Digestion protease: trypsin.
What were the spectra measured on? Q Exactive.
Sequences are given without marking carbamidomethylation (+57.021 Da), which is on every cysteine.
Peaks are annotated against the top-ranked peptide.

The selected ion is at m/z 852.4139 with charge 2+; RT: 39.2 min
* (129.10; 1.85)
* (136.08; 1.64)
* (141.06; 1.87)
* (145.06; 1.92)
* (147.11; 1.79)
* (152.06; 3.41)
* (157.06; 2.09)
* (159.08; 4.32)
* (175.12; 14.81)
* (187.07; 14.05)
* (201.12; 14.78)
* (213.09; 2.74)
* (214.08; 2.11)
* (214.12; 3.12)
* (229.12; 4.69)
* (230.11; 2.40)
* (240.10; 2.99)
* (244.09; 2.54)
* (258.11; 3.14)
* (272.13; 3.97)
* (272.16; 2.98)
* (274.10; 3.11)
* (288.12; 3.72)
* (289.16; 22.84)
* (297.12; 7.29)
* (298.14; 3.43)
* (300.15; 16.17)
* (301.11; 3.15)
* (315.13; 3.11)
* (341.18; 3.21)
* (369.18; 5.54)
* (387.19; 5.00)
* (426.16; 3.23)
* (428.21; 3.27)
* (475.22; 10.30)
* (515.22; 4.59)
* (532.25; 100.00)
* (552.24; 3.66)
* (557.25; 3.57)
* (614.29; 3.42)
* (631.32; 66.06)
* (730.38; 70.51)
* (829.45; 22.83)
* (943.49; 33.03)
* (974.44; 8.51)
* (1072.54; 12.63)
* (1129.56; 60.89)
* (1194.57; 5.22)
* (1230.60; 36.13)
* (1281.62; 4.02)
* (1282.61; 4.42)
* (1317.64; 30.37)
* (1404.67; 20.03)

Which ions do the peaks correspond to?
y_1+ +R: 175.12
y_2+ +N: 289.16
y_4+ +GE: 475.22
y_5+ +G: 532.25
y_6+ +V: 631.32
y_7+ +V: 730.38
y_8+ +V: 829.45
y_9+ +N: 943.49
y_10+ +E: 1072.54
y_11+ +G: 1129.56
y_12+ +T: 1230.60
y_13+ +S: 1317.64
y_14+ +S: 1404.67
b_2+ +AD: 187.07
b_3+ +L: 300.15
b_4+ +S: 387.19
b_10+: 974.44
y_2-NH3+: 272.13
y_5-NH3+: 515.22
b_4-H2O+: 369.18
b_6-H2O+: 557.25
a_2+: 159.08
a_3+: 272.16
internal LS: 201.12
internal NV: 214.12
internal DL: 229.12
internal EN: 244.09
internal TGE: 288.12
internal GEN: 301.11

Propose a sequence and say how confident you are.
1. ADLSSTGENVVVGGENR: very high, 99%

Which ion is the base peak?
Peak at m/z 532.25, assigned y_5+: the last 5 residues (GGENR), charge 1+.

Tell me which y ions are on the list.
y1, y2, y4, y5, y6, y7, y8, y9, y10, y11, y12, y13 and y14.